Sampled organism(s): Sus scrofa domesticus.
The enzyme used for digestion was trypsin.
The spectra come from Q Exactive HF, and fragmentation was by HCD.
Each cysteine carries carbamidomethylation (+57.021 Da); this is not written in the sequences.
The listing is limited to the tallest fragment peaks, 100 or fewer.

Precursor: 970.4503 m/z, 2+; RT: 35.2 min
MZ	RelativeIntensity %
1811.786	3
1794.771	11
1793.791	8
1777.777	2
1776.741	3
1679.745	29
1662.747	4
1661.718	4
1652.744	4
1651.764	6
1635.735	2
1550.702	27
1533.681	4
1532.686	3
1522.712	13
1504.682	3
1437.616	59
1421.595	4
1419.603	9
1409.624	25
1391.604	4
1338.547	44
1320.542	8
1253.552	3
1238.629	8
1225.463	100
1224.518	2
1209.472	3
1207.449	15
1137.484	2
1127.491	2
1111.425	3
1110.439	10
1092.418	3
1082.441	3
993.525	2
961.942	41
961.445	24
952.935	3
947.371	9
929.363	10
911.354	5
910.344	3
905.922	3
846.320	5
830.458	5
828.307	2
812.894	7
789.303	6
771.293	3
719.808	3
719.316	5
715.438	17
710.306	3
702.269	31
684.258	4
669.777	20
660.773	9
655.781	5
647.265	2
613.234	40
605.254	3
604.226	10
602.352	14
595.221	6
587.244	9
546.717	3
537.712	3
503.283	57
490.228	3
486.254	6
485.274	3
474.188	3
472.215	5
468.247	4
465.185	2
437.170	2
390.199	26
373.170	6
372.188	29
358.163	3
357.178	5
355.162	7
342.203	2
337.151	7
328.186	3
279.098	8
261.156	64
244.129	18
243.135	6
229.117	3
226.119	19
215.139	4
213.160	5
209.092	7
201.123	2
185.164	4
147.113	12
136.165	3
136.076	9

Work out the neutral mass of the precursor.
1938.886 Da; that is (m/z − 1.00728) times 2.

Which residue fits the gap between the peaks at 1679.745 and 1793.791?
That is a gap of 114.046, so it matches asparagine (N) (residue mass 114.043).

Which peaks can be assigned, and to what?
ion	m/z
Y immonium	136.076
y1+	147.113
LV-CO internal	185.164
DL-CO internal	201.123
LV internal	213.160
LE-CO internal	215.139
DL internal	229.117
LE internal	243.135
y2-NH3+	244.129
y2+	261.156
YD internal	279.098
DLV internal	328.186
VLE internal	342.203
LEN internal	357.178
y3-H2O+	372.188
y3-NH3+	373.170
y3+	390.199
GTYD internal	437.170
b9-H2O++	465.185
b4+	472.215
b9++	474.188
y4-H2O+	485.274
y4-NH3+	486.254
y4+	503.283
b10-H2O++	546.717
b5+	587.244
y5+	602.352
b11-H2O++	604.226
b11++	613.234
b12-H2O++	660.773
b12++	669.777
b6-H2O+	684.258
b6+	702.269
b13-H2O++	710.306
y6+	715.438
b13++	719.316
b7-H2O+	771.293
b7+	789.303
y14++	812.894
b8-H2O+	828.307
y7+	830.458
b8+	846.320
y16++	905.922
b9-H2O+	929.363
b9+	947.371
precursor-H2O++	961.445
precursor-NH3++	961.942
y8+	993.525
a10+	1082.441
b10-H2O+	1092.418
b10+	1110.439
b11-H2O+	1207.449
b11+	1225.463
y11+	1238.629
b12-H2O+	1320.542
b12+	1338.547
a13+	1409.624
b13-H2O+	1419.603
b13+	1437.616
a14+	1522.712
b14-H2O+	1532.686
b14-NH3+	1533.681
b14+	1550.702
b15-H2O+	1661.718
b15+	1679.745
b16+	1793.791

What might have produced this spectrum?
EADRDDSGTYDLVLENK
Est. probability: 0.99

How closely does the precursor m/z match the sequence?
The calculated m/z comes out at 970.4476, for an error of +2.8 ppm.

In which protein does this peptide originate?
Titin (A0A480SN35), residues 24971 to 24987; the same sequence is also encoded elsewhere (other genes: 18).

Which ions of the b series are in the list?
b4, b5, b6, b7, b8, b9, b10, b11, b12, b13, b14, b15 and b16.

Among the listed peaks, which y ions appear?
y1, y2, y3, y4, y5, y6, y7, y8, y11, y14 and y16.